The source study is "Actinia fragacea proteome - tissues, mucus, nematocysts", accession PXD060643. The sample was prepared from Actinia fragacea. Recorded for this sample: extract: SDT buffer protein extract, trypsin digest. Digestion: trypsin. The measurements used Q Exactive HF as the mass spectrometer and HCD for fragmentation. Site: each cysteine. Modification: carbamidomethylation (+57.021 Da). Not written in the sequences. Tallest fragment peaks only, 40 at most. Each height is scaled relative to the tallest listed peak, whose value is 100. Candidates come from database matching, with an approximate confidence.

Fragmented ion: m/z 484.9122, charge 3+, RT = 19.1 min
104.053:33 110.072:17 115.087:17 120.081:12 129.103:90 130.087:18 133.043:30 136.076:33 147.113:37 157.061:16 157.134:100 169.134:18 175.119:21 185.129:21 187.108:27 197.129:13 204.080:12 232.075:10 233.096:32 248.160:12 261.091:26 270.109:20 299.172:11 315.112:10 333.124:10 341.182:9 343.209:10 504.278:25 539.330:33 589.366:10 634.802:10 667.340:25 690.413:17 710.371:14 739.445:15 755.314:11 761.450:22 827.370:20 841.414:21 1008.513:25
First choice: AIMESCATSNLKK (prob. 0.99)
Modified residues: only the fixed ones | Monoisotopic mass: 1451.7112 Da | Intensity explained: 47% | Bonds covered: 6 of 12 | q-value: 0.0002 | From protein: 10-formyltetrahydrofolate dehydrogenase (LOC116305890, A0A6P8IXC6) | Location: 681-693 | Neutral mass: 1451.715 Da | Residues whose order the peaks leave open: A1-I2, M3-E4, S5-C6, S9-K12
Fragment matches:
147.113 → y1
589.366 → y5
690.413 → y6
761.450 → y7
1008.513 → y9
634.802 → y11^2+
185.129 → b2
129.103 → y1-H2O
130.087 → y1-NH3
157.134 → a2
315.112 → internal CAT-H2O
333.124 → internal CAT
104.053 → imm M
133.043 → imm C(cam)